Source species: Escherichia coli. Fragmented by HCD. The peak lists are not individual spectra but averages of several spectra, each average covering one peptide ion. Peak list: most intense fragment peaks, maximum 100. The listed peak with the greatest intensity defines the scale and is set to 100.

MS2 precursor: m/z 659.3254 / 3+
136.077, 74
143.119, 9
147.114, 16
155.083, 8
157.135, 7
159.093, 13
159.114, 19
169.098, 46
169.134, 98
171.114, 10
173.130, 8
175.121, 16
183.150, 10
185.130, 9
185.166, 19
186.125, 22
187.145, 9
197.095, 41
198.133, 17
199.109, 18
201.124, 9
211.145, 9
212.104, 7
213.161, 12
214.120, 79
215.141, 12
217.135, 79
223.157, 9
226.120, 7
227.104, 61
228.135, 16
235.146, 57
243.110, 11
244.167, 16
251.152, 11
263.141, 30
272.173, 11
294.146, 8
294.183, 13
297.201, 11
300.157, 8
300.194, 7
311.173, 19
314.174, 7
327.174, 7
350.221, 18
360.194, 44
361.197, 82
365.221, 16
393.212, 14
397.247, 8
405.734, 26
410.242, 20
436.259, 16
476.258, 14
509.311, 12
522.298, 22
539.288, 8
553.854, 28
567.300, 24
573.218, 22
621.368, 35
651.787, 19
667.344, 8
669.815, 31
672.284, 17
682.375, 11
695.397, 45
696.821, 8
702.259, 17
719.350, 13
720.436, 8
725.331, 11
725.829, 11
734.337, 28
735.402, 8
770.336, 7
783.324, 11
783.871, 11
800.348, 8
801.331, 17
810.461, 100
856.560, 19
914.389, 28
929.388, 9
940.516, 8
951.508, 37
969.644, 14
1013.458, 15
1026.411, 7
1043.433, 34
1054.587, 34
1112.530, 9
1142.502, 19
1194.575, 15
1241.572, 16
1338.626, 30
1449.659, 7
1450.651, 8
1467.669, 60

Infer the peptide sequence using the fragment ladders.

A neutral mass of 1974.954 Da follows from the precursor at m/z 659.3254 with charge 3+.

y ions in order from the C-terminus, measured from water plus a proton (19.018):
y1 147.114: +128.096 = K
y2 294.183: +147.069 = F
y3 702.259: +408.076 = C(+305.07)
y4 801.331: +99.072 = V
y5 929.388: +128.057 = Q
y6 1043.433: +114.045 = N
y7 1142.502: +99.069 = V
y8 1241.572: +99.070 = V
y10 1467.669: +226.097 = a gap that fits E + P (order open)
Remainder from the last y ion to MH+: 508.29 = a stretch of undetermined residues

The b series goes from the N-terminus, and its starting value is a proton (1.007):
b2 214.120: +213.113 = a gap that fits G + R, or N + V (order open)
b3 311.173: +97.053 = P
b4 410.242: +99.069 = V
b5 509.311: +99.069 = V
b7 735.402: +226.091 = a gap that fits E + P (order open)

Together the steps give [213.113]PVV[226.091]VVNQVC[Glutathione]FK, with each open stretch written as its mass.

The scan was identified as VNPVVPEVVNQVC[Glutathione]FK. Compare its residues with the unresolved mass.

213.113: VN, 213.111 by calculation
226.091: PE, 226.095 by calculation
Calculated mass 1974.954 Da; observed 1974.954 Da.

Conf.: 99%
Peak identities:
ion	m/z
y1	147.114
y2	294.183
y3	702.259
y4	801.331
y5	929.388
y6	1043.433
y7	1142.502
y8	1241.572
y10	1467.669
y10²⁺	734.337
y11²⁺	783.871
b2	214.120
b3	311.173
b4	410.242
b5	509.311
b7	735.402
y4-H2O	783.324
y6-NH3	1026.411
y10-H2O	1449.659
y10-NH3	1450.651
y10-H2O²⁺	725.331
y10-NH3²⁺	725.829
b2-NH3	197.095
b3-NH3	294.146
b4-NH3	393.212
a2	186.125
int(PVVPE)	522.298
int(PEVVN)	539.288
int(PVVPEV)	621.368
int(PEVVNQ)	667.344